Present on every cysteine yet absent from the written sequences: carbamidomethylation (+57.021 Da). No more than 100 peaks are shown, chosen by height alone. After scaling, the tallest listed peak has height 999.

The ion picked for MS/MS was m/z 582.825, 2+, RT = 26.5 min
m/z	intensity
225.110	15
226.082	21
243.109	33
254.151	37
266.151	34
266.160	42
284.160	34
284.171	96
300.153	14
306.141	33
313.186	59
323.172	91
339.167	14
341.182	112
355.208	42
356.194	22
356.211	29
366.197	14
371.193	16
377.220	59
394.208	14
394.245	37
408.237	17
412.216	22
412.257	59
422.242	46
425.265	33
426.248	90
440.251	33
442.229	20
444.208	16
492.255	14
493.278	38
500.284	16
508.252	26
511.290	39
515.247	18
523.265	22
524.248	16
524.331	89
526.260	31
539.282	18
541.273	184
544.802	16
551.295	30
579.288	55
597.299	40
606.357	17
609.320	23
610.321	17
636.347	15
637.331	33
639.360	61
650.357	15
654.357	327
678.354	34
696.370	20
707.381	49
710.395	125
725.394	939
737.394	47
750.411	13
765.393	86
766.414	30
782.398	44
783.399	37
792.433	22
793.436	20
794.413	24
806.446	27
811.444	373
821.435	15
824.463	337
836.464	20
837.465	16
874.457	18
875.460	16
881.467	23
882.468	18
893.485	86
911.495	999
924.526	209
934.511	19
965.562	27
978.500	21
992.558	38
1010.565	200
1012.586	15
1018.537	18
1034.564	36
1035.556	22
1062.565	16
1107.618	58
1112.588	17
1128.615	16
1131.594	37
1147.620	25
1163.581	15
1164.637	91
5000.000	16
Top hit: GPVSVAIDAAHK
ID confidence: 0.99
Modifications: none | Theoretical neutral mass: 1163.6299 Da | Share of listed intensity explained: 66% | Bonds covered: 11 of 11 | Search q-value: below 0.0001 | Order not fixed by the main ion series: none
Fragment matches:
284.171 → y2
355.208 → y3
426.248 → y4
541.273 → y5
654.357 → y6
725.394 → y7
824.463 → y8
911.495 → y9
1010.565 → y10
1107.618 → y11
254.151 → b3
341.182 → b4
440.251 → b5
511.290 → b6
881.467 → b10
1018.537 → b11
266.160 → y2-H2O
408.237 → y4-H2O
523.265 → y5-H2O
524.248 → y5-NH3
636.347 → y6-H2O
637.331 → y6-NH3
707.381 → y7-H2O
806.446 → y8-H2O
893.485 → y9-H2O
992.558 → y10-H2O
323.172 → b4-H2O
422.242 → b5-H2O
493.278 → b6-H2O
606.357 → b7-H2O
792.433 → b9-H2O
313.186 → a4
412.257 → a5
1164.637 → p
266.151 → internal PVS-H2O
284.160 → internal PVS
300.153 → internal AID
371.193 → internal AIDA
793.436 → b9-H2O isotope
882.468 → b10 isotope

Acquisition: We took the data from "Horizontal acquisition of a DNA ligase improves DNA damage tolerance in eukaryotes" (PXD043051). Taxon: Adineta vaga. The sample: material: whole animal soluble protein extract. The protease used was trypsin. MS instrument: timsTOF Pro.